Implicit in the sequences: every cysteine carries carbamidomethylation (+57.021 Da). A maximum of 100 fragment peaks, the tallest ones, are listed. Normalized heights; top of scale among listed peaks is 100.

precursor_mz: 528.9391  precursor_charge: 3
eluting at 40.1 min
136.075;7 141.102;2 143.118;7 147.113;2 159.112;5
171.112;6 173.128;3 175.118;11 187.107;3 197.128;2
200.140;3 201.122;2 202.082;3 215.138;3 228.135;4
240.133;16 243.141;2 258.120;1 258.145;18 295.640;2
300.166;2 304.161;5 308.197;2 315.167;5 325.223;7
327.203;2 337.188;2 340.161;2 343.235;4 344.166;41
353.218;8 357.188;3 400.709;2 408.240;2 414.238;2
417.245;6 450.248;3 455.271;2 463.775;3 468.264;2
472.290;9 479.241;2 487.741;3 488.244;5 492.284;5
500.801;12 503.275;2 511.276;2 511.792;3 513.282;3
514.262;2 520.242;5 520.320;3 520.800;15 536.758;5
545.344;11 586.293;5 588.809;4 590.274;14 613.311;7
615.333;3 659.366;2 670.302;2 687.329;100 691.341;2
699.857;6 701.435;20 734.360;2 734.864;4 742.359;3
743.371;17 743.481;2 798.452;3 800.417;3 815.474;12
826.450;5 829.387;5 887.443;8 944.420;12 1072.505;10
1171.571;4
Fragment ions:
y1+ 175.118
y3+ 450.248
y4+ 613.311
y5+ 742.359
y6+ 829.387
y7+ 944.420
y8+ 1072.505
y8++ 536.758
y9+ 1171.571
y9++ 586.293
y11++ 699.857
y12++ 743.371
b2+ 187.107
b4+ 414.238
y11-NH3++ 691.341
y12-H2O++ 734.360
y12-NH3++ 734.864
a2+ 159.112
internal-SNL 315.167
internal-NLV 327.203
Y immonium 136.075
Peptide candidates: {"VSNLVKDSEYQFR": 0.99}
Calculated mass: 1583.7944 Da
Error: +0.7 ppm
Intensity explained: 22%
Cleavages seen: 10 of 12
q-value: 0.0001
Source protein: Titin (Ttn, A2ASS6)
Position in protein: 29507-29519
Protein's organism: Mus musculus
Measured neutral mass: 1583.795 Da
Order not fixed by the main ion series: N3-L4, Q11-F12

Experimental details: The sample under study is from Mus musculus. enzyme=trypsin. MS instrument: Orbitrap Fusion Lumos | fragmentation: HCD.